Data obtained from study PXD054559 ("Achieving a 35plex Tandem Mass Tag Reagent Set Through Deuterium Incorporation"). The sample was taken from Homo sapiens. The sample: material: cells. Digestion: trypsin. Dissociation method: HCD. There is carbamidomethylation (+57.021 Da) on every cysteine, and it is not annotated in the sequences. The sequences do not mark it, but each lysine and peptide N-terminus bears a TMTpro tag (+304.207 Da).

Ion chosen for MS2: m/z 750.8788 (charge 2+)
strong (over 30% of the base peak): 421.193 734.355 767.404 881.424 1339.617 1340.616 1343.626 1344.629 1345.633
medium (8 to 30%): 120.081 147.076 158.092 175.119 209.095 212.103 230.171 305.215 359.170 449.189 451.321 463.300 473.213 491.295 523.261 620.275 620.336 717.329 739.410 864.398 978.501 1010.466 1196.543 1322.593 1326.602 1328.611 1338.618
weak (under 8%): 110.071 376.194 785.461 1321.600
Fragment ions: 175.12 [y1 +R], 376.19 [y3 +NS], 523.26 [y4 +F], 734.36 [y6 +PN], 881.42 [y7 +F], 1010.47 [y8 +E], 491.30 [b1 +W], 620.34 [b2 +E], 767.40 [b3 +F], 978.50 [b5 +PN], 158.09 [y1-NH3], 359.17 [y3-NH3], 620.28 [y5-NH3], 717.33 [y6-NH3], 864.40 [y7-NH3], 463.30 [a1], 739.41 [a3], 473.21 [int. PNFN], 120.08 [immonium F], 305.22 [cleaved tag]
Match: WEFPNFNSR - secure, 99%
Modifications: only the fixed ones; Precursor mass error: -3.4 ppm; Intensity explained: 41%; Species: Homo sapiens; Observed mass: 1499.743 Da; Order taken from the database: P4-N5, N7-S8